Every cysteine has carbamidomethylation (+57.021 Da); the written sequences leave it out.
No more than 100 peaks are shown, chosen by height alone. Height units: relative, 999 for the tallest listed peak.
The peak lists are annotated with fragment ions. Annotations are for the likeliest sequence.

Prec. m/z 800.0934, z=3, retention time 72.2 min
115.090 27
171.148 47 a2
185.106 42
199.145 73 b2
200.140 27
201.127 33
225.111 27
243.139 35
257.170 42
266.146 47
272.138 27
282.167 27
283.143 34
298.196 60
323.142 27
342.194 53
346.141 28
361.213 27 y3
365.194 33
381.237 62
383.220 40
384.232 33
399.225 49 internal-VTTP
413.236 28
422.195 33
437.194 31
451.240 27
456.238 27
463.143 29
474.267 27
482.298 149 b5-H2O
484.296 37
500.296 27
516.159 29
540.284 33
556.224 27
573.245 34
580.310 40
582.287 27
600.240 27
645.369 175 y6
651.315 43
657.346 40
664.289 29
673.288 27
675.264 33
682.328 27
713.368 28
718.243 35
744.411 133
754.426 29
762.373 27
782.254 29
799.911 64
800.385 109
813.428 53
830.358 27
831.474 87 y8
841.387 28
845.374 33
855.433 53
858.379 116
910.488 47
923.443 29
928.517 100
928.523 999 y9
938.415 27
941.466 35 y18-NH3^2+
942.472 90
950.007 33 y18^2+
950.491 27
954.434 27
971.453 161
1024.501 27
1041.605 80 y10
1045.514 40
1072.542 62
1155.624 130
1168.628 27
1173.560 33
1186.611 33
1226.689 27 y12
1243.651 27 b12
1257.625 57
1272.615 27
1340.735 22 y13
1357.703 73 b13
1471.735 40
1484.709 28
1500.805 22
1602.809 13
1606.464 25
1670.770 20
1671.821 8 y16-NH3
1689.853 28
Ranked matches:
* VVVTTPLSTCNANLPSVGNLVSR: 90%
Cleavages seen: 10 of 22
Residues whose order the peaks leave open: V3-T5, P6-C10, S16-V17, G18-L20, V21-R23

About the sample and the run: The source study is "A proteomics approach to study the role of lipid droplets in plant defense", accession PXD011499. The biological source of the sample is Arabidopsis thaliana. Experimental condition: material: leaf lipid droplets. Enzyme: trypsin. The measurements were made on TripleTOF 5600.